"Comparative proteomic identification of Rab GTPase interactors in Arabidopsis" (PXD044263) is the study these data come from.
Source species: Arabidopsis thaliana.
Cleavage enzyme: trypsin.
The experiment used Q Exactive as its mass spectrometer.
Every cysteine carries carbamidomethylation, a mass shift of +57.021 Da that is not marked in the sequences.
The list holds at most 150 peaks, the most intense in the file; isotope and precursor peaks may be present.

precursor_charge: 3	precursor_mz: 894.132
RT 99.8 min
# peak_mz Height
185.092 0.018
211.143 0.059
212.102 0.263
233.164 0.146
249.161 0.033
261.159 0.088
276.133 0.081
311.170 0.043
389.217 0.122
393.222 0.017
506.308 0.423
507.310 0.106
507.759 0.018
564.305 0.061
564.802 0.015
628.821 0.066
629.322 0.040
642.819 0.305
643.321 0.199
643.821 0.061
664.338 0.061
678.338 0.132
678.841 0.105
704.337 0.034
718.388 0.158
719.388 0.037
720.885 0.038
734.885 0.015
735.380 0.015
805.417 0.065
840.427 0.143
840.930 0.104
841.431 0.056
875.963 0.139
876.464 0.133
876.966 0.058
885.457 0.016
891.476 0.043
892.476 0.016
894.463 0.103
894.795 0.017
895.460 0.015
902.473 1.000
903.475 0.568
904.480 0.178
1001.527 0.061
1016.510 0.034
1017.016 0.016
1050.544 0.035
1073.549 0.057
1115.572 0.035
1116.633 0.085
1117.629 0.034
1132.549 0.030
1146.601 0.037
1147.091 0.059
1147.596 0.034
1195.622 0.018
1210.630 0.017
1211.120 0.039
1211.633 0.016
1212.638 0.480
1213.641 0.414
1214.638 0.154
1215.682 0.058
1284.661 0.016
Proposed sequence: IFQFLNQIIEALPNVPSPDLAFR, carrying a calcium ion in place of two protons (+37.947 Da) at an undetermined site
ID confidence: 0.90
Not ruled out: none
Assigned peaks:
- internal PS, 185.092
- internal LP, 211.143
- internal PN, 212.102
- a_2, 233.164
- b_2, 261.159
- internal FQ, 276.133
- y_5^2, 311.170
- b_3, 389.217
- y_3, 393.222
- y_4, 506.308
- y_4 isotope, 507.310
- y_6, 718.388
- y_6 isotope, 719.388
- y_7, 805.417
- y_8-17, 885.457
- b_7, 891.476
- b_7 isotope, 892.476
- y_8, 902.473
- y_8 isotope, 903.475
- y_8 2nd isotope, 904.480
- y_9, 1001.527
- y_18^2, 1016.510
- y_18^2 isotope, 1017.016
- y_10, 1115.572
- y_20^2, 1146.601
- y_11-17, 1195.622
- y_21^2, 1210.630
- y_11, 1212.638
- y_11 isotope, 1213.641
- y_11 2nd isotope, 1214.638